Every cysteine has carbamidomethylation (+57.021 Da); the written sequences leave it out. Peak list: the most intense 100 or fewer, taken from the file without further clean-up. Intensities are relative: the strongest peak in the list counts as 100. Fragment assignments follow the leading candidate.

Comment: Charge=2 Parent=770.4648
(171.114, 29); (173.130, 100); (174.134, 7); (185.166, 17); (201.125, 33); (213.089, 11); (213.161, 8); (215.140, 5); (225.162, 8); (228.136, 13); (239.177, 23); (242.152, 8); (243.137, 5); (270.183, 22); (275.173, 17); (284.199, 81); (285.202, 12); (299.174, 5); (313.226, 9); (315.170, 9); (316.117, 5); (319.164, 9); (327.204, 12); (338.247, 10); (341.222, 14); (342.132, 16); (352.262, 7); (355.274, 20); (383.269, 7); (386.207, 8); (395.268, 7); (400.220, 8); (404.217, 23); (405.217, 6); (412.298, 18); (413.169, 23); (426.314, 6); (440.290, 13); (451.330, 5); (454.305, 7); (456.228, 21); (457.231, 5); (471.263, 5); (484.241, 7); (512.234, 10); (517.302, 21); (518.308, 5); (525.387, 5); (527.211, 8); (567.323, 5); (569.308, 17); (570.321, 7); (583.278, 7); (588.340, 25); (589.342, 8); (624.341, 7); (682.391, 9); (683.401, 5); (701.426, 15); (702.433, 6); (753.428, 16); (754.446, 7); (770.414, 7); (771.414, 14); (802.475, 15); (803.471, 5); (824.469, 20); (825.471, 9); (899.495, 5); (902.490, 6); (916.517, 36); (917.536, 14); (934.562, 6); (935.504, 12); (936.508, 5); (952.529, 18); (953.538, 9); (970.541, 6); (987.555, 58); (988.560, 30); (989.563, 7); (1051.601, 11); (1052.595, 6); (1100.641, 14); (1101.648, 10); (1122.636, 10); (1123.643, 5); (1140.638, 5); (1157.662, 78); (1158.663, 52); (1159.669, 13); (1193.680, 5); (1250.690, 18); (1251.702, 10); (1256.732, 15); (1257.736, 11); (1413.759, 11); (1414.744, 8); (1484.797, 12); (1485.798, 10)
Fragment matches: 275.173 (y3) | 404.217 (y4) | 517.302 (y5) | 588.340 (y6) | 701.426 (y7) | 802.475 (y8) | 916.517 (y9) | 987.555 (y10) | 1100.641 (y11) | 1157.662 (y12) | 1256.732 (y13) | 171.114 (b2) | 284.199 (b3) | 383.269 (b4) | 440.290 (b5) | 201.125 (y2-NH3) | 386.207 (y4-H2O) | 899.495 (y9-NH3) | 1140.638 (y12-NH3) | 355.274 (a4) | 412.298 (a5) | 242.152 (internal GLA) | 270.183 (internal GLV) | 299.174 (internal LAN) | 327.204 (internal GLVG) | 341.222 (internal VGLA) | 400.220 (internal LANT) | 285.202 (b3+i) | 405.217 (y4+i) | 518.308 (y5+i) | 589.342 (y6+i) | 702.433 (y7+i) | 803.471 (y8+i) | 988.560 (y10+i) | 989.563 (y10+2i) | 1101.648 (y11+i) | 1158.663 (y12+i) | 1159.669 (y12+2i) | 1257.736 (y13+i)
Candidates: {"LGLVGLANTLAIEGAK": "99%"}
Formula: C69H122N18O21 | Precursor error: +7.7 ppm | Bonds covered: 12 of 15 | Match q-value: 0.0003 | Neutral mass: 1538.915 Da

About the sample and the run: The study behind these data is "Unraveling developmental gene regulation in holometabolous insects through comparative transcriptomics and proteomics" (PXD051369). The sample is from Bombyx mori. The sample: material: whole animal; time: egg, freshly laid (white); stage: egg. Enzyme used for proteolysis: trypsin. Tandem mass spectra were obtained on Orbitrap Exploris 480 by means of HCD fragmentation.